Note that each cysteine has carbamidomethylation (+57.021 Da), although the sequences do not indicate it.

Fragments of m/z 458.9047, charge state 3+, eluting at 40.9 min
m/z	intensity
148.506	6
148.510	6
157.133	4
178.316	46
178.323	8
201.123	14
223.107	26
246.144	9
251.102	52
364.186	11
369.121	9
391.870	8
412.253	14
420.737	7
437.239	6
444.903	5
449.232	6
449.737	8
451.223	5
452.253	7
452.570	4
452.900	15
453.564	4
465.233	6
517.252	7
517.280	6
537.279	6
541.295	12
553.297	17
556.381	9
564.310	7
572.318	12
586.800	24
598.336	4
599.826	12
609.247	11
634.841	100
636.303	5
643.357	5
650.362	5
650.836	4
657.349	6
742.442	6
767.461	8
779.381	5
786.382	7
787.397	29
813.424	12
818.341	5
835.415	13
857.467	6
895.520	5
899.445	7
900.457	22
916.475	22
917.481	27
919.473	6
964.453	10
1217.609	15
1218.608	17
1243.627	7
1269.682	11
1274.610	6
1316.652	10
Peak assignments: 572.318 is y9²⁺; 412.253 is z3; 541.295 is z4; 767.461 is z6; 895.520 is z7; 564.310 is z9²⁺; 599.826 is z10²⁺; 609.247 is c5; 835.415 is c7; 964.453 is c8; 1217.609 is c10; 452.900 is p-H2O³⁺; 1218.608 is c10 M+1
Putative peptide: CATMQLIERPR
Confidence: 0.99
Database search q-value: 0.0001
Neutral mass: 1373.692 Da

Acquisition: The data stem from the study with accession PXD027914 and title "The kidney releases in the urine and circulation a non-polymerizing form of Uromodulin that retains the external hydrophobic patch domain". Experimental condition: organism: Homo sapiens; method: Orbitrap Fusion Lumos, trypsin digest, EThcD. Proteolysis was carried out with trypsin. Fragmentation was carried out by EThcD.